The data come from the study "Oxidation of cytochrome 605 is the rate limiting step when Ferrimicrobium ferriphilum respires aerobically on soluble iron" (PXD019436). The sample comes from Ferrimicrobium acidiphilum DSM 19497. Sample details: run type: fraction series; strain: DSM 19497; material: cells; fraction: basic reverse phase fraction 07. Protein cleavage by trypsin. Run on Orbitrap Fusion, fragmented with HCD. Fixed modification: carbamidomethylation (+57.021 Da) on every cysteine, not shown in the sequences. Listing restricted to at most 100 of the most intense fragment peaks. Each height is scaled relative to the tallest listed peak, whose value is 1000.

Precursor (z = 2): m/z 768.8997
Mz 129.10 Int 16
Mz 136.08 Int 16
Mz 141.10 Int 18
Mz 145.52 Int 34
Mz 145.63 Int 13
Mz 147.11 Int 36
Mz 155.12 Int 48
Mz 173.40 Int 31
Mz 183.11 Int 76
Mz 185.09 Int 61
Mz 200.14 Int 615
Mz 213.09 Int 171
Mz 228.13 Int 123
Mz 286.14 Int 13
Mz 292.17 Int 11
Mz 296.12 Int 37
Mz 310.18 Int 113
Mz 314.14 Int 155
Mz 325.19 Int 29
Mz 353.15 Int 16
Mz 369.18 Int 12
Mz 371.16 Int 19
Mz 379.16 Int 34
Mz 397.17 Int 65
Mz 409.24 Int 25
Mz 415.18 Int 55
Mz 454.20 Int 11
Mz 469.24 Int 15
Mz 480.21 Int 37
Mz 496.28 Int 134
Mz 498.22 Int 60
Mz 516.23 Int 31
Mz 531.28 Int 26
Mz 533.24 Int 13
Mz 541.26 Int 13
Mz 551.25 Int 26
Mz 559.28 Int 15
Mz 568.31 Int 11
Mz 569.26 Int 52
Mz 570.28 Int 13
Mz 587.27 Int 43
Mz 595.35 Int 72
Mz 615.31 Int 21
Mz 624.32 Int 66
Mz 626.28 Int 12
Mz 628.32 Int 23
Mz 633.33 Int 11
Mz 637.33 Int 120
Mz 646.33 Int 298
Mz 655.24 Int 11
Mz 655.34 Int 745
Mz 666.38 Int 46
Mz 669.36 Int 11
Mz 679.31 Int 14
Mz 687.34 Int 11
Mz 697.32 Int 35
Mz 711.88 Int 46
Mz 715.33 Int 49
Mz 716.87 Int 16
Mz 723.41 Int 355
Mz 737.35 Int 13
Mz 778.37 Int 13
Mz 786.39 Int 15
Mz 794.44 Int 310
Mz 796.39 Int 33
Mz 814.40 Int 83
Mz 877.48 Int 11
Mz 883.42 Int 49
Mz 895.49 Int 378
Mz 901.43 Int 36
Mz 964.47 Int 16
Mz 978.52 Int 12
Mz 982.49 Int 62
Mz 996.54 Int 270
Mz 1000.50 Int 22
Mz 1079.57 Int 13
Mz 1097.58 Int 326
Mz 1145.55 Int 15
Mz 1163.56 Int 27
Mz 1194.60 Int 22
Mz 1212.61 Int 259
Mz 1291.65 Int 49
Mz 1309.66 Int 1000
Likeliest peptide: NLPDTTTAGAVSVYK (prob. 99%)
Modifications: none; Monoisotopic mass: 1535.7831 Da; Precursor error: +1.1 ppm; Matched intensity: 82%; Cleavages seen: 14 of 14; Protein match: Periplasmic oligopeptide-binding protein (oppA, A0A0D8FXN5); Observed mass: 1535.785 Da
Ion assignments: {"1309.66": "y13", "655.34": "y13(2+)", "200.14": "a2", "895.49": "y9", "723.41": "y7", "1097.58": "y11", "794.44": "y8", "646.33": "y13-H2O(2+)", "996.54": "y10", "1212.61": "y12", "213.09": "internal-PD", "314.14": "internal-PDT", "496.28": "y4", "228.13": "b2", "310.18": "y2", "814.40": "b8", "595.35": "y5", "185.09": "internal-PD-CO", "415.18": "internal-PDTT", "1291.65": "y13-H2O", "666.38": "y6", "711.88": "y14(2+)", "587.27": "internal-PDTTTA", "296.12": "internal-PDT-H2O", "147.11": "y1", "796.39": "b8-H2O", "516.23": "internal-PDTTT", "325.19": "b3", "409.24": "y3", "1194.60": "y12-H2O", "136.08": "imm Y", "129.10": "y1-H2O", "1079.57": "y11-H2O", "541.26": "b5", "978.52": "y10-H2O", "292.17": "y2-H2O", "877.48": "y9-H2O"}